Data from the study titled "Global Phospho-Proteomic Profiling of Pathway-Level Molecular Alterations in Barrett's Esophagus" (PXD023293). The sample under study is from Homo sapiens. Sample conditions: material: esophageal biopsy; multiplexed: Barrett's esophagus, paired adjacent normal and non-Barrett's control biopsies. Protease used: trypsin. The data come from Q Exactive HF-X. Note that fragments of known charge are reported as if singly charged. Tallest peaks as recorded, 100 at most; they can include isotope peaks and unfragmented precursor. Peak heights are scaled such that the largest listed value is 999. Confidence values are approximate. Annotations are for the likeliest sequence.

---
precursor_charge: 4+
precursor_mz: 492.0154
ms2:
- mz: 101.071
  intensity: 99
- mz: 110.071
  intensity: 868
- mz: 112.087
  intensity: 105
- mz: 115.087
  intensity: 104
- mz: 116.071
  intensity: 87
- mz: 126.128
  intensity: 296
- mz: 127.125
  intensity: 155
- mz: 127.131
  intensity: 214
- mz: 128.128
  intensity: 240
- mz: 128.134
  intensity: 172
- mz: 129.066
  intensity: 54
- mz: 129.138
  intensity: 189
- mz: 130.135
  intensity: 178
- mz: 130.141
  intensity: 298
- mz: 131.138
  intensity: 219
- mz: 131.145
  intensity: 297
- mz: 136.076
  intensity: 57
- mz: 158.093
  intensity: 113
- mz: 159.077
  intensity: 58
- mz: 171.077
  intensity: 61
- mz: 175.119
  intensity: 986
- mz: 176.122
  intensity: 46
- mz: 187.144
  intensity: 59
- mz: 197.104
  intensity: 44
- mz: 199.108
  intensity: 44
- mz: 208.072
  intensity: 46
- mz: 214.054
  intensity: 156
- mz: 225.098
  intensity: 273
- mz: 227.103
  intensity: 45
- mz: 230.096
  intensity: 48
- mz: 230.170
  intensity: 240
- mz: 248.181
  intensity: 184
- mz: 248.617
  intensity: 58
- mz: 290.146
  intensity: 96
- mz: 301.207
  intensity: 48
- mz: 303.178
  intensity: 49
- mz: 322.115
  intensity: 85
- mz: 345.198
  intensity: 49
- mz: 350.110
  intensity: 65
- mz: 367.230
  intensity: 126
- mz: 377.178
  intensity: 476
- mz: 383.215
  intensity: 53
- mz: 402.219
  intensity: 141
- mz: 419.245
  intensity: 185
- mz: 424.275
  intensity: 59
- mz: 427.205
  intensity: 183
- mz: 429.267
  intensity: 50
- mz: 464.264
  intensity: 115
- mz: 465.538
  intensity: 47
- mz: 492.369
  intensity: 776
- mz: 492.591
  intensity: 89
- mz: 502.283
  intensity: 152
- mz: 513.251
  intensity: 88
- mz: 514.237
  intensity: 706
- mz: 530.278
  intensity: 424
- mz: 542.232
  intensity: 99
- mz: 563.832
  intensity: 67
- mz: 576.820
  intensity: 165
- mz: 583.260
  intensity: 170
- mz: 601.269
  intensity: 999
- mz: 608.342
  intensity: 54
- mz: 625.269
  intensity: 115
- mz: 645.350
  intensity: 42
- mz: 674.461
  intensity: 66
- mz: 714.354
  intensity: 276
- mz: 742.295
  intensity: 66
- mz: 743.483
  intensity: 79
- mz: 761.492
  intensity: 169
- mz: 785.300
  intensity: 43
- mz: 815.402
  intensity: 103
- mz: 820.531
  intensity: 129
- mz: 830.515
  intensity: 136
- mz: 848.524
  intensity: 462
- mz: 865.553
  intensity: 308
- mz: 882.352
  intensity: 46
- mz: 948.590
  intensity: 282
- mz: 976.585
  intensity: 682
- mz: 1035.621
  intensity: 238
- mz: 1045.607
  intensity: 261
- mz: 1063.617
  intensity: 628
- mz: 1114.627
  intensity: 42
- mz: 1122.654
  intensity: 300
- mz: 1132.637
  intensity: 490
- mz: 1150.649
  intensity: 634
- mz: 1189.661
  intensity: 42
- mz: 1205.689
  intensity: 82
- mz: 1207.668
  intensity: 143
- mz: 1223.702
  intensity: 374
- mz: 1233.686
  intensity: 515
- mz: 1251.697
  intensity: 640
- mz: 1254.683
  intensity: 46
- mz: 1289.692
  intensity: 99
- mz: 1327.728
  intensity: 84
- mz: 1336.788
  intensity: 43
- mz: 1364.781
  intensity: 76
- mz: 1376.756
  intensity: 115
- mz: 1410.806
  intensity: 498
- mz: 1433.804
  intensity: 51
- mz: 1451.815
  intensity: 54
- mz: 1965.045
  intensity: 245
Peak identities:
y5	601.269
y1	175.119
imm H	110.071
y4	514.237
b5	976.585
b8	1251.697
b7	1150.649
b6	1063.617
b8-H2O	1233.686
b7-H2O	1132.637
y3	377.178
b4	848.524
a8	1223.702
a7	1122.654
reporter ion	130.141
reporter ion	131.145
reporter ion	126.128
a5	948.590
y6	714.354
internal SH	225.098
b6-H2O	1045.607
prec	1965.045
cleaved tag	230.170
reporter ion	128.128
a6	1035.621
reporter ion	131.138
reporter ion	127.131
reporter ion	129.138
reporter ion	130.135
reporter ion	128.134
y5-H2O	583.260
b3	761.492
reporter ion	127.125
b4-H2O	830.515
a4	820.531
y1-NH3	158.093
imm R-NH3	112.087
y7	815.402
imm Q	101.071
y2	290.146
b3-H2O	743.483
b9	1364.781
b2	674.461
y4-H2O(2+)	248.617
b10	1451.815
b10-H2O	1433.804
y1 13C	176.122
internal SH-CO	197.104
a9	1336.788
Candidate: [TMT6plex]-SK[TMT6plex]SSQSSTLSHSN[Deamidated]R (firm, 99%)
Modified residues: a TMT 6/10/11-plex tag on the N-terminus, a TMT 6/10/11-plex tag on K2 and deamidation on N13; Elemental formula: C74[13C]8H139N23[15N]2O30; Monoisotopic mass: 1964.0329 Da; Mass error: -0.2 ppm; Matched intensity: 71%; Backbone bonds with an ion: 12 of 13; Protein: Plakophilin-1 (PKP1, Q13835); Residues: 54-67; Observed mass: 1964.032 Da